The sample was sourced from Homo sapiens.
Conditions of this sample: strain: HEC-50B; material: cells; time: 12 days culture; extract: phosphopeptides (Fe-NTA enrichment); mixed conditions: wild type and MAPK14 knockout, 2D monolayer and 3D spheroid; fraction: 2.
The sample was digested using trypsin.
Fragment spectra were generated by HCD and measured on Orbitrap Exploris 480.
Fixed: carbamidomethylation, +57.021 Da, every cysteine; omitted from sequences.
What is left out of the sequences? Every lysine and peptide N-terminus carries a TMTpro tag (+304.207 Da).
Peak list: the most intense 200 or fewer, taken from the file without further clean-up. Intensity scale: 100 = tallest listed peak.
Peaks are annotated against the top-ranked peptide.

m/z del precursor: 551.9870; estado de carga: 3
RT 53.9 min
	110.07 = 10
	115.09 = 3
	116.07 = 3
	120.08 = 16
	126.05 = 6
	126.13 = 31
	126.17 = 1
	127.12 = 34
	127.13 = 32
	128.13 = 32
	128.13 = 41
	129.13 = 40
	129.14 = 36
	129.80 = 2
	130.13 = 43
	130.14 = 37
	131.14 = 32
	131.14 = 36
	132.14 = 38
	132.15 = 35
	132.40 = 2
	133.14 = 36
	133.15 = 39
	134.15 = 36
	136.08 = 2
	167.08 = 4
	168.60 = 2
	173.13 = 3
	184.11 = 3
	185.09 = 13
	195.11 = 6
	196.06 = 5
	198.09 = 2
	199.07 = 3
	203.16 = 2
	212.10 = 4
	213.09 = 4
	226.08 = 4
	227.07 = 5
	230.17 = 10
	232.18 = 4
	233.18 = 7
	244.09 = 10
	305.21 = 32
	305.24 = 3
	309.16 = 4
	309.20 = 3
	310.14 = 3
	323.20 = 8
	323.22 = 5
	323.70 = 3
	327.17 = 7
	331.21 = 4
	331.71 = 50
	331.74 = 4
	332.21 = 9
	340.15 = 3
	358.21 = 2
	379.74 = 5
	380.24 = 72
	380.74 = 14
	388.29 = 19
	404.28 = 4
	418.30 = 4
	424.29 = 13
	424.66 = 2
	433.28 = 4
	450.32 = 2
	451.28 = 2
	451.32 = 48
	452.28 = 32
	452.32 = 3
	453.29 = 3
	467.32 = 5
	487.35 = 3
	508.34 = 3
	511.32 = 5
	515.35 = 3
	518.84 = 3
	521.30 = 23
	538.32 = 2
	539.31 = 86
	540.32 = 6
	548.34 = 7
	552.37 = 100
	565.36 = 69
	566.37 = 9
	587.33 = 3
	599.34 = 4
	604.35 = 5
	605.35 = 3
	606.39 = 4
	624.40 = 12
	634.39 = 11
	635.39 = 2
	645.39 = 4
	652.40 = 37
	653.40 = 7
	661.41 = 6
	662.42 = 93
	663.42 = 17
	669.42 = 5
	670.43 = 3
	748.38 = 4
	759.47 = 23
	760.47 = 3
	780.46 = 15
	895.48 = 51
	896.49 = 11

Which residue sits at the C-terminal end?
Lysine, i.e. K.

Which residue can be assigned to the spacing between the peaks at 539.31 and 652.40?
The gap equals 113.09 and corresponds to leucine or isoleucine (L/I), which has a residue mass of 113.08.

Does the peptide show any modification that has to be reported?
No modifications to list.

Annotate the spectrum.
451.32 is y1 | 565.36 is y2 | 662.42 is y3 | 331.71 is y3++ | 759.47 is y4 | 380.24 is y4++ | 452.28 is b1 | 539.31 is b2 | 652.40 is b3 | 780.46 is b4 | 895.48 is b5 | 548.34 is y2-NH3 | 645.39 is y3-NH3 | 323.20 is y3-NH3++ | 521.30 is b2-H2O | 634.39 is b3-H2O | 424.29 is a1 | 511.32 is a2 | 624.40 is a3 | 184.11 is int. PN-CO | 185.09 is int. DP-CO | 195.11 is int. PP | 212.10 is int. PN | 213.09 is int. DP | 244.09 is int. QD | 309.16 is int. PPN | 310.14 is int. DPP | 120.08 is imm. F | 305.21 is whole tag | 126.13 is reporter | 127.12 is reporter | 127.13 is reporter | 128.13 is reporter | 128.13 is reporter | 129.13 is reporter | 129.14 is reporter | 130.13 is reporter | 130.14 is reporter | 131.14 is reporter | 131.14 is reporter | 132.14 is reporter | 132.15 is reporter | 133.14 is reporter | 133.15 is reporter | 134.15 is reporter | 323.70 is y3-NH3++ 13C | 332.21 is y3++ 13C | 380.74 is y4++ 13C | 452.32 is y1 13C | 453.29 is b1 13C | 540.32 is b2 13C | 566.37 is y2 13C | 635.39 is b3-H2O 13C | 653.40 is b3 13C | 663.42 is y3 13C | 760.47 is y4 13C | 896.49 is b5 13C

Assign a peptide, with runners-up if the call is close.
FSLQDPPNK - 99%

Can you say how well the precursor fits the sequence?
The mass error is +0.5 ppm, as the calculated m/z is 551.9867.

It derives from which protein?
UDP-glucose 6-dehydrogenase (UGDH, O60701), residues 482 to 490.

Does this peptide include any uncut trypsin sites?
Zero.